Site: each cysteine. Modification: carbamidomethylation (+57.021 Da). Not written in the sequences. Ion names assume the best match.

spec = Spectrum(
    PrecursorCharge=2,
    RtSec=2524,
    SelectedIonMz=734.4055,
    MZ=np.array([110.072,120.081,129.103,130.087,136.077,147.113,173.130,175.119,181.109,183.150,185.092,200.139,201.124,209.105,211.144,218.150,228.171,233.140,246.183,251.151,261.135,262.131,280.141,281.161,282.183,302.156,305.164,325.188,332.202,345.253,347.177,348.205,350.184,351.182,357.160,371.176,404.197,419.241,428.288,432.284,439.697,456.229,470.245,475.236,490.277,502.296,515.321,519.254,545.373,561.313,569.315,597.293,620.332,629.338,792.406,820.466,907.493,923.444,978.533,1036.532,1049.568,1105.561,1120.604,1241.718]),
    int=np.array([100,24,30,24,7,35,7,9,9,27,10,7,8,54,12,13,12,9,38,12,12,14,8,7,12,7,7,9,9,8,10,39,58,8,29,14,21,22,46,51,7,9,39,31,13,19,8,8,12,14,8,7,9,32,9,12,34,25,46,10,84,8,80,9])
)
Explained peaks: [(110.072, "immonium H"), (129.103, "y1-H2O"), (130.087, "y1-NH3"), (147.113, "y1"), (173.130, "int. IS-CO"), (181.109, "int. HA-CO"), (183.150, "a2"), (201.124, "int. IS"), (209.105, "int. HA"), (211.144, "b2"), (228.171, "y2-H2O"), (246.183, "y2"), (251.151, "int. LH"), (280.141, "int. HAA"), (302.156, "int. GMI"), (345.253, "y3"), (348.205, "b3"), (351.182, "int. HAAA"), (419.241, "b4"), (432.284, "y4"), (490.277, "b5"), (545.373, "y5"), (561.313, "b6"), (620.332, "y13-H2O²⁺"), (629.338, "y13²⁺"), (792.406, "b9"), (820.466, "y8"), (907.493, "y9"), (923.444, "b10"), (978.533, "y10"), (1036.532, "b11"), (1049.568, "y11"), (1105.561, "b12-H2O"), (1120.604, "y12")]
First choice: PLHAAASSGMISVVK (secure, 99%)
Mods: none | Molecular formula: C64H110N18O19S | Calculated mass: 1466.7915 Da | Mass error: +3.3 ppm | Bond coverage: 12 of 14 | Species: Homo sapiens | Observed mass: 1466.796 Da

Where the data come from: The biological source of the sample is Homo sapiens. Fragmentation | HCD.